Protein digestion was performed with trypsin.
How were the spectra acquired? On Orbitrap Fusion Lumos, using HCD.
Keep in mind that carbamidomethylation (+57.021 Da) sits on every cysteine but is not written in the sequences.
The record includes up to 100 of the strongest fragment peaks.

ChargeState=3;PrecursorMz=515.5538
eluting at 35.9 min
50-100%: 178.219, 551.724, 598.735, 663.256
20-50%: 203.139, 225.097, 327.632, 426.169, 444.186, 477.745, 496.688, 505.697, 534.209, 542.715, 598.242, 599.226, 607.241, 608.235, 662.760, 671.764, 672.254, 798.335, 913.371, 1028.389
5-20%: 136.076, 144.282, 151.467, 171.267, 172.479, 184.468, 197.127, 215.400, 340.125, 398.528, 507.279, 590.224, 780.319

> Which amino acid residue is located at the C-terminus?
That is alanine (A).

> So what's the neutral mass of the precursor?
(m/z − 1.00728) × 3 = 1543.640 Da.

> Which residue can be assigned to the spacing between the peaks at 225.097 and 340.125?
The separation is 115.028, consistent with aspartate (D) at residue mass 115.027.

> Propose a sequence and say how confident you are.
HSDSK[GG]EDDGQEIA
Certainty: near certain, 99%
Competing matches: n/a

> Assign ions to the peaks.
203.14 [y2+]; 225.10 [b2+]; 340.13 [b3+]; 505.70 [b8-H2O++]; 534.21 [b9-H2O++]; 598.24 [b10-H2O++]; 598.74 [b10-NH3++]; 607.24 [b10++]; 662.76 [b11-H2O++]; 663.26 [b11-NH3++]; 671.76 [b11++]; 780.32 [b6-H2O+]; 798.34 [b6+]; 913.37 [b7+]; 1028.39 [b8+]

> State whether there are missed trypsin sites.
None were missed.

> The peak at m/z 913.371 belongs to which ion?
m/z 913.371: b7+, the first 7 residues (HSDSKED), charge 1+.

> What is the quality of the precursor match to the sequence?
Taking 515.5535 as the calculated m/z, the error equals +0.6 ppm.